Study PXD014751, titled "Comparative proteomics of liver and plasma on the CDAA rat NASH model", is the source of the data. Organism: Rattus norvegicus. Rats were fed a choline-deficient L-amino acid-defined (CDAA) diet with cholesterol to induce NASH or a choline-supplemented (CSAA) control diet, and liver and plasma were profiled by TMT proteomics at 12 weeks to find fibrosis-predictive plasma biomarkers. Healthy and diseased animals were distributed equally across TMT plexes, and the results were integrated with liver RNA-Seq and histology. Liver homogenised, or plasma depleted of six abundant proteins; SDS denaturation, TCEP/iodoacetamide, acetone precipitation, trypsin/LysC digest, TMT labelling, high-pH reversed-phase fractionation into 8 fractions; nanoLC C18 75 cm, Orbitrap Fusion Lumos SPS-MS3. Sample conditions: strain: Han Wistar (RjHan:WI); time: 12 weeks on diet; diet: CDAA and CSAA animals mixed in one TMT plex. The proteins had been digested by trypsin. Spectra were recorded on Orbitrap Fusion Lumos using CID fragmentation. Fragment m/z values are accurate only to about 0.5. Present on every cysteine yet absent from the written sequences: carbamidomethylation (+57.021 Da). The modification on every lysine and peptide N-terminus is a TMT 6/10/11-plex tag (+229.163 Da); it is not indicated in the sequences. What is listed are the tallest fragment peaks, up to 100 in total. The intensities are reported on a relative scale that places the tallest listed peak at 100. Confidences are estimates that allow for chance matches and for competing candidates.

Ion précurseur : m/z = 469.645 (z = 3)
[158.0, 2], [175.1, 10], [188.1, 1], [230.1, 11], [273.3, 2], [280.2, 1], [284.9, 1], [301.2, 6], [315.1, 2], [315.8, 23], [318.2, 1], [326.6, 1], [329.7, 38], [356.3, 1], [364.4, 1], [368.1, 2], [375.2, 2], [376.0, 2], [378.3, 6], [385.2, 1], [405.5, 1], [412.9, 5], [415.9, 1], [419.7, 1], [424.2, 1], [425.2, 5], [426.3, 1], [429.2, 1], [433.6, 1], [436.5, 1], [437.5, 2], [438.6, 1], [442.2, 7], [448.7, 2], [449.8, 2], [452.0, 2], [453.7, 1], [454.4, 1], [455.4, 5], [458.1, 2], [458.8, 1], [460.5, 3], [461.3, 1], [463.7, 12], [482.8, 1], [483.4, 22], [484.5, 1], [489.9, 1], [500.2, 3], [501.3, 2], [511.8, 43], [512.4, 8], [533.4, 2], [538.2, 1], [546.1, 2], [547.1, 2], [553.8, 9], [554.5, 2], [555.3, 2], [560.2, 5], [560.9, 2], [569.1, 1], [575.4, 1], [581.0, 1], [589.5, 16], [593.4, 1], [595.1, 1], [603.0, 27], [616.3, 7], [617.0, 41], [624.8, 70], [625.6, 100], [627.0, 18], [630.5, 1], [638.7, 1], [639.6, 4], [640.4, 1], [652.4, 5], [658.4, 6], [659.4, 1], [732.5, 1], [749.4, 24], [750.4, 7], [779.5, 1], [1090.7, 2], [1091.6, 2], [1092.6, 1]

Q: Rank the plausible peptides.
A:
#1 AKPPIGPLR, 99%

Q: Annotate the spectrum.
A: [(175.1, "y(1)"), (442.2, "y(4)"), (652.4, "y(6)"), (749.4, "y(7)"), (375.2, "y(7)++"), (553.8, "y(8)++"), (301.2, "b(1)"), (658.4, "b(2)"), (329.7, "b(2)++"), (378.3, "b(3)++"), (483.4, "b(5)++"), (511.8, "b(6)++"), (560.2, "b(7)++"), (617.0, "b(8)++"), (368.1, "y(3)-NH3"), (425.2, "y(4)-NH3"), (273.3, "a(1)"), (463.7, "precursor-H2O+++"), (426.3, "y(4)-NH3 isotope"), (659.4, "b(2) isotope"), (750.4, "y(7) isotope")]

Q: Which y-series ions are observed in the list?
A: y1, y4, y6, y7 and y8.

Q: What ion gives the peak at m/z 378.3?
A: The m/z 378.3 peak is b(3)++, meaning the first 3 residues (AKP), charge 2+.

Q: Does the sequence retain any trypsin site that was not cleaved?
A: Zero.

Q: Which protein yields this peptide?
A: Pyrethroid hydrolase Ces2e (Ces2e, G3V7J5), residues 74 to 82; it is shared, with other genes numbering 3.